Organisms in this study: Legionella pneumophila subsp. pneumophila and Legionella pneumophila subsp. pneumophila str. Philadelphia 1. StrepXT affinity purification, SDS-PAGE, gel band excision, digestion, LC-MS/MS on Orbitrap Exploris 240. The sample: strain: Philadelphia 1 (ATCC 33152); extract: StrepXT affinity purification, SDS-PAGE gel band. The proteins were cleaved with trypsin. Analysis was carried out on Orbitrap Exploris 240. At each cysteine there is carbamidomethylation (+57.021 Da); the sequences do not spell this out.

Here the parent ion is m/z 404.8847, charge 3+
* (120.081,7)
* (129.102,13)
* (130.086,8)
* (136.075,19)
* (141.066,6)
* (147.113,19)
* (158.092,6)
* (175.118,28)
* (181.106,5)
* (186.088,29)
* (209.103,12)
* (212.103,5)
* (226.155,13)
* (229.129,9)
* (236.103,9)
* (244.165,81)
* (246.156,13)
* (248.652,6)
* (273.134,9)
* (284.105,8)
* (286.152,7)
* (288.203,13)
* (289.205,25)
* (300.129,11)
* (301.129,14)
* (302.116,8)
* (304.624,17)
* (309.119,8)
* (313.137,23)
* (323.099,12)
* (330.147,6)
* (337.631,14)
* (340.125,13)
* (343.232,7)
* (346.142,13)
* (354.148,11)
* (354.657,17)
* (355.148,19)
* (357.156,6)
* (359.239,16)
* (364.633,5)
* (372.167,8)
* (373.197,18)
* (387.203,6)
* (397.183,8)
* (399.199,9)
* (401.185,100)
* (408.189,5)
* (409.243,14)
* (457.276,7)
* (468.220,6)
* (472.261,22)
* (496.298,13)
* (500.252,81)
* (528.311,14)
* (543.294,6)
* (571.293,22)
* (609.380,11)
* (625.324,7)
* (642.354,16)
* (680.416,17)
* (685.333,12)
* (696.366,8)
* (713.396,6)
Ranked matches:
1. M[Oxidation]VT[Dehydrated]AVANANVPK	85%
PTMs: oxidation on M1 and dehydration on T3
Elemental formula: C52H89N15O16S
Precursor mass error: -0.8 ppm
Matched intensity: 47%
Bonds covered: 9 of 11
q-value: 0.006
Organism: Legionella pneumophila
Precursor neutral mass: 1211.632 Da
Fragment ions:
| m/z | ion |
|---|---|
| 147.113 | y1 |
| 244.165 | y2 |
| 343.232 | y3 |
| 457.276 | y4 |
| 528.311 | y5 |
| 642.354 | y6 |
| 713.396 | y7 |
| 330.147 | b3 |
| 401.185 | b4 |
| 500.252 | b5 |
| 571.293 | b6 |
| 685.333 | b7 |
| 129.102 | y1-H2O |
| 130.086 | y1-NH3 |
| 226.155 | y2-H2O |
| 625.324 | y6-NH3 |
| 696.366 | y7-NH3 |
| 472.261 | a5 |
| 543.294 | a6 |
| 300.129 | int(NAN) |
| 399.199 | int(NANV) |